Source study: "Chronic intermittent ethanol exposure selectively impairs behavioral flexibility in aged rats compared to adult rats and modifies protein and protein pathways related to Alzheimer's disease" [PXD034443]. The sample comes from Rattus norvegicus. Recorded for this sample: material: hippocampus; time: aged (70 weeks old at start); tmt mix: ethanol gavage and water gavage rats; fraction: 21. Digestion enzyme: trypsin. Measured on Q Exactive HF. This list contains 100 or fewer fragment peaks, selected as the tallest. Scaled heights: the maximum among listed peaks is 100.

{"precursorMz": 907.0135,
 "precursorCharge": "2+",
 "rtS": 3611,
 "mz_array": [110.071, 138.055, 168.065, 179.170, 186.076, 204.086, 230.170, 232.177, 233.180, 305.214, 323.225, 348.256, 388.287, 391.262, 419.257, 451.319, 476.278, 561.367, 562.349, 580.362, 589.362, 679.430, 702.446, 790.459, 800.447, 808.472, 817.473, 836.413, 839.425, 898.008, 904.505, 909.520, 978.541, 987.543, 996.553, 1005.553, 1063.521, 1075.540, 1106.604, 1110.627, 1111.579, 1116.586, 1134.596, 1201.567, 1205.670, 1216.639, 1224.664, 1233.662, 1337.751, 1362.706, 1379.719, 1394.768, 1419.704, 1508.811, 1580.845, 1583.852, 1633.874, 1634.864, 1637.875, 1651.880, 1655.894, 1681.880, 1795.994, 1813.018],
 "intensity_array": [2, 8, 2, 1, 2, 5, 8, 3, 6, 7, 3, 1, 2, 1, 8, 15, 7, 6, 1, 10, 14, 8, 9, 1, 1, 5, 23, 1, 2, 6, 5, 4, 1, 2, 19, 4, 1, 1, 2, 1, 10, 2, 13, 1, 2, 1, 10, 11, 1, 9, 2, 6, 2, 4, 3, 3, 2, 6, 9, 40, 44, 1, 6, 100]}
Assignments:
y1 +K(+304.21): 451.319
y2 +E: 580.362
y3 +V: 679.430
y4 +E: 808.472
y5 +T: 909.520
y6 +S: 996.553
y7 +D: 1111.579
y8 +L: 1224.664
y9 +I: 1337.751
y10 +G: 1394.768
b1 +(+304.21)-N: 419.257
b2 +G: 476.278
b3 +I: 589.362
b4 +L: 702.446
b5 +D: 817.473
b6 +S: 904.505
b7 +T: 1005.553
b8 +E: 1134.596
b9 +V: 1233.662
b10 +E: 1362.706
y2-H2O: 562.349
y4-H2O: 790.459
y6-H2O: 978.541
b5-NH3: 800.447
b7-H2O: 987.543
b8-H2O: 1116.586
b9-NH3: 1216.639
a1: 391.262
a3: 561.367
a8: 1106.604
a9: 1205.670
precursor-H2O++: 898.008
precursor: 1813.018
cleaved tag: 305.214
Best hit: (+304.21)-NGILDSTEVEK(+304.21)
Estimated confidence: high, 99%
Elemental formula: C66[13C]14H135N15[15N]4O27
Theoretical neutral mass: 1812.0126 Da
Precursor error: -0.1 ppm
Intensity explained: 66%
Backbone bonds with an ion: 10 of 10
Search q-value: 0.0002
Measured neutral mass: 1812.012 Da
Residues whose order the peaks leave open: none